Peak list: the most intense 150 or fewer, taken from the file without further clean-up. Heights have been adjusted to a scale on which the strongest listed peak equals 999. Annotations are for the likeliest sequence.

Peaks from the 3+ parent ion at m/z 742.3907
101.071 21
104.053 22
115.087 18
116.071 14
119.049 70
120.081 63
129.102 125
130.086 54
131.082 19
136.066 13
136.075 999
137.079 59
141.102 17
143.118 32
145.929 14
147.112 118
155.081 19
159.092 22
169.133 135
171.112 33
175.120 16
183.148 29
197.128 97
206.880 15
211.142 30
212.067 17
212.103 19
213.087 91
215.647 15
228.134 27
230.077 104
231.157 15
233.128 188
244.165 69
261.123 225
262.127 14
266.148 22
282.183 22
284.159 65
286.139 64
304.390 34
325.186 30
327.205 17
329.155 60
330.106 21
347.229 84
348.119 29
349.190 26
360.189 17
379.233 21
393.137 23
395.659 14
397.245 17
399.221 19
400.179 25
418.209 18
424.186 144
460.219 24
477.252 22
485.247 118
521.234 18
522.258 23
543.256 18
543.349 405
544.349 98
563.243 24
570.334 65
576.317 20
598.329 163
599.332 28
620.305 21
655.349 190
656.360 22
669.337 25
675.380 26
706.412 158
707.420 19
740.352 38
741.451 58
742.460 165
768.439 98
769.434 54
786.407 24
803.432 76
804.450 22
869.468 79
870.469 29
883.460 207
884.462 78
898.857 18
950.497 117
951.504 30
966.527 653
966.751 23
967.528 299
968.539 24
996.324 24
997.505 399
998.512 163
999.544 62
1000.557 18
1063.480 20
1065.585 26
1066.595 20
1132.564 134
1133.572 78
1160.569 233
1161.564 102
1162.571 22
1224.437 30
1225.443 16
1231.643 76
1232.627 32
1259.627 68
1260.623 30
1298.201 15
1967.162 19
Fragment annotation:
147.112  y1 +K
347.229  y3 +SL
543.349  y5 +PV
706.412  y6 +Y
869.468  y7 +Y
966.527  y8 +P
1065.585  y9 +V
329.155  b3 +RGD
485.247  b5 +GV
598.329  b6 +I
655.349  b7 +G
768.439  b8 +I
883.460  b9 +D
997.505  b10 +N
1160.569  b11 +Y
1259.627  b12 +V
129.102  y1-H2O
130.086  y1-NH3
570.334  a6
1132.564  a11
1231.643  a12
143.118  internal-IG-CO
169.133  internal-VP-CO
171.112  internal-IG
197.128  internal-VP
230.077  internal-DN
233.128  internal-PY-CO
261.123  internal-PY
266.148  internal-PVS-H2O
284.159  internal-PVS
286.139  internal-GID
327.205  internal-GVIG
360.189  internal-YVP
393.137  internal-DNY
397.245  internal-PVSL
399.221  internal-IGID
400.179  internal-GIDN
424.186  internal-PYY
521.234  internal-PYYP
620.305  internal-PYYPV
136.075  imm(Y)
137.079  imm(Y) isotope
262.127  internal-PY isotope
544.349  y5 isotope
599.332  b6 isotope
707.420  y6 isotope
870.469  y7 isotope
884.462  b9 isotope
967.528  y8 isotope
968.539  y8 2nd isotope
998.512  b10 isotope
1066.595  y9 isotope
1133.572  a11 isotope
1161.564  b11 isotope
1162.571  b11 2nd isotope
1260.623  b12 isotope
Rank 1: RGDGVIGIDNYVPYYPVSLK
Confidence in the match: secure, 99%
Molecular formula: C103H157N25O30
Calculated monoisotopic mass: 2224.1528 Da
Bond coverage: 14 of 19
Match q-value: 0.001
Protein match: NAD-dependent epimerase/dehydratase domain-containing protein (PCOR1329_LOCUS20846, A0ABN9RHW3)
Precursor neutral mass: 2224.150 Da

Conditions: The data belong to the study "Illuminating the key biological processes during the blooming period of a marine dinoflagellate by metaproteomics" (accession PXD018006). The sample is from Prorocentrum donghaiense. Sample details: material: cells (field phytoplankton); setting: coastal sea, dinoflagellate bloom area; extract: tryptic peptides, high-pH reversed-phase fraction. Proteins were cut into peptides with trypsin. How were the spectra acquired? On Q Exactive HF, using HCD.